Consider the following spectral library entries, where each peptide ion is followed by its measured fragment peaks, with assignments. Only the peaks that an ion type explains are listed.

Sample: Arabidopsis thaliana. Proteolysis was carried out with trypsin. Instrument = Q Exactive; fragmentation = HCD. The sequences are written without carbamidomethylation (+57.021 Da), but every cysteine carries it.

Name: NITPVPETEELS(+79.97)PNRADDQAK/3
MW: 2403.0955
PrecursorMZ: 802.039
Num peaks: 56
169.133 141 internal PV-CO
171.113 30 internal TP-CO
197.128 90 internal PV
199.108 74 internal TP
200.139 999 a(2)
211.108 81 b(2)-NH3
215.139 25 internal IT
218.150 27 y(2)
227.103 33 internal PE
228.134 794 b(2)
280.165 16 internal TPV-H2O
298.176 94 internal TPV
301.187 22 a(3)
311.171 28 b(3)-H2O
312.155 58 b(3)-NH3
328.150 24 internal PET
328.197 18 y(3)-H2O
329.182 450 b(3)
346.208 75 y(3)
426.234 14 b(4)
457.193 17 internal PETE
461.235 69 y(4)
507.751 39 y(9)²⁺
525.305 25 b(5)
576.262 14 y(5)
586.236 27 internal PETEE
647.299 22 y(6)
647.792 12 y(11)²⁺
692.648 70 y(18)³⁺
699.323 15 internal PETEEL
726.330 263 y(19)³⁺
778.371 32 y(14)-H3PO4²⁺
796.036 82 precursor-H2O³⁺
796.369 135 precursor-NH3³⁺
827.362 33 y(14)²⁺
842.893 15 y(15)-H3PO4²⁺
891.418 561 y(16)-H3PO4²⁺
900.423 15 y(8)-NH3
931.402 43 y(16)-H2O²⁺
940.407 598 y(16)²⁺
989.479 387 y(18)-H3PO4²⁺
996.488 22 y(9)-H2O
1014.496 87 y(9)
1029.456 29 y(18)-H2O²⁺
1029.960 42 b(18)²⁺
1038.467 872 y(18)²⁺
1079.984 47 y(19)-H2O²⁺
1083.516 27 y(10)-H3PO4
1088.991 471 y(19)²⁺
1181.488 22 y(10)
1196.602 25 y(11)-H3PO4
1325.644 13 y(12)-H3PO4
1326.642 14 y(12)-H3PO4 13C
1555.741 14 y(14)-H3PO4
1781.833 47 y(16)-H3PO4
1879.807 25 y(16)
Assignment confidence: 0.99

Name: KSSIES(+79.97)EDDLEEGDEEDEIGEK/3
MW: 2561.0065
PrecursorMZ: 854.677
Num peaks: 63
187.071 39 internal EG
201.124 47 internal SI
231.098 53 internal EE-CO
241.082 115 internal EE-H2O
243.134 65 internal IE
245.076 115 internal ED
258.145 42 y(2)-H2O
259.093 188 internal EE
276.156 50 y(2)
284.088 81 internal EGD-H2O
302.098 76 internal EGD
333.177 671 y(3)
372.180 40 b(7)-H3PO4²⁺
374.119 68 internal DEE
398.240 43 b(4)-H2O
416.251 82 b(4)
431.141 91 internal EEGD
446.261 195 y(4)
474.711 36 y(8)²⁺
487.207 104 b(9)-H3PO4²⁺
536.198 100 b(9)²⁺
543.751 111 b(10)-H3PO4²⁺
545.293 135 b(5)
560.736 50 y(10)²⁺
575.303 119 y(5)
592.742 60 b(10)²⁺
608.271 172 b(11)-H3PO4²⁺
614.313 36 b(6)-H3PO4
625.257 165 y(11)²⁺
657.259 155 b(11)²⁺
672.795 124 b(12)-H3PO4²⁺
689.777 88 y(12)²⁺
690.333 325 y(6)
701.307 42 b(13)-H3PO4²⁺
721.782 91 b(12)²⁺
743.360 38 b(7)-H3PO4
801.362 61 y(7)-H2O
807.807 40 b(14)²⁺
819.373 401 y(7)
848.675 63 precursor-H2O³⁺
858.382 62 b(8)-H3PO4
930.405 95 y(8)-H2O
948.414 328 y(8)
956.362 112 b(8)
973.411 298 b(9)-H3PO4
1053.374 67 b(9)-H2O
1058.888 48 b(18)²⁺
1063.442 305 y(9)
1071.388 699 b(9)
1086.496 322 b(10)-H3PO4
1102.456 103 y(10)-H2O
1120.464 999 y(10)
1166.458 48 b(10)-H2O
1184.472 472 b(10)
1215.536 256 b(11)-H3PO4
1231.498 192 y(11)-H2O
1249.507 600 y(11)
1313.513 323 b(11)
1344.578 58 b(12)-H3PO4
1345.583 85 b(12)-H3PO4 13C
1360.536 79 y(12)-H2O
1378.548 152 y(12)
1442.558 100 b(12)
Assignment confidence: 0.95

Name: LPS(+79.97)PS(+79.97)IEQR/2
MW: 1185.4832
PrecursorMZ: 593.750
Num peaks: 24
175.119 111 y(1)
183.149 98 a(2)
211.144 97 b(2)
265.058 104 internal PS(+79.97)
280.165 41 b(3)-H3PO4
303.177 123 y(2)
378.142 128 b(3)
405.181 62 y(6)²⁺
432.220 125 y(3)
439.693 266 y(7)-H3PO4²⁺
488.219 464 y(8)-H3PO4²⁺
537.207 332 y(8)²⁺
544.217 38 b(5)-H3PO4
544.760 999 precursor-H3PO4²⁺
545.305 72 y(4)
614.324 66 y(5)-H3PO4
657.301 39 b(6)-H3PO4
711.378 274 y(6)-H3PO4
712.309 23 y(5)
809.358 52 y(6)
878.373 93 y(7)-H3PO4
884.316 28 b(7)
975.425 27 y(8)-H3PO4
976.352 37 y(7)
Assignment confidence: 0.99